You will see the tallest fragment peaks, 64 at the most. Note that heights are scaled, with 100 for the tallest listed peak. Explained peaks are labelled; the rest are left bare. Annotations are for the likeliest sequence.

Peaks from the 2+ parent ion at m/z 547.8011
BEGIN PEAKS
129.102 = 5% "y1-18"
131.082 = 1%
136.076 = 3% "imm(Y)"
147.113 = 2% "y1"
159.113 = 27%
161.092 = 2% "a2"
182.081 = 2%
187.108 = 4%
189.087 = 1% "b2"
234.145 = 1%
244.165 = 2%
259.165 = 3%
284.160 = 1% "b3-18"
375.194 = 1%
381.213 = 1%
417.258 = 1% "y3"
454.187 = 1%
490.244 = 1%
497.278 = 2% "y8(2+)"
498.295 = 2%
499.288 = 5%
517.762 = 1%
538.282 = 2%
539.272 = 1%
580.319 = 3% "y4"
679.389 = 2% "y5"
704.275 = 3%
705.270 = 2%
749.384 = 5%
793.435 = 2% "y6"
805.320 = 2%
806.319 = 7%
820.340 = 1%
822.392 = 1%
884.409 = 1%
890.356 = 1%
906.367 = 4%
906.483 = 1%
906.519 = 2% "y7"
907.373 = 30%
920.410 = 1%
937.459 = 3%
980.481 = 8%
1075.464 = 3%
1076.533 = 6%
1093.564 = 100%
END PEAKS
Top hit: TSLNVYRNK, probability 90%
Chemical formula: C47H79N15O15 | Error: -0.3 ppm | Share of listed intensity explained: 10% | Bond coverage: 7 of 8 | Protein match: Complex I assembly factor TIMMDC1, mitochondrial (TIMMDC1, Q9NPL8) | Protein positions: 154-162 | Protein's organism: Homo sapiens | Order not shown by the fragments: R7-N8

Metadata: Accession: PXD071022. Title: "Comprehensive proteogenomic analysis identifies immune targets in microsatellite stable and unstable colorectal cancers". The sample material stems from Homo sapiens. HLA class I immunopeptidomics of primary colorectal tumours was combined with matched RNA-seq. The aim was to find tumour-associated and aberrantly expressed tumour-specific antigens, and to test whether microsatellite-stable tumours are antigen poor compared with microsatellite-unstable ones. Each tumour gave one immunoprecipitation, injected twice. Conditions of this sample: material: primary tumor tissue (colon); clinical group: colorectal adenocarcinoma; extract: HLA class I peptides (W6/32 immunoprecipitation). No enzymatic digestion preceded the measurement of these peptides. Instrument for these spectra: Orbitrap Ascend.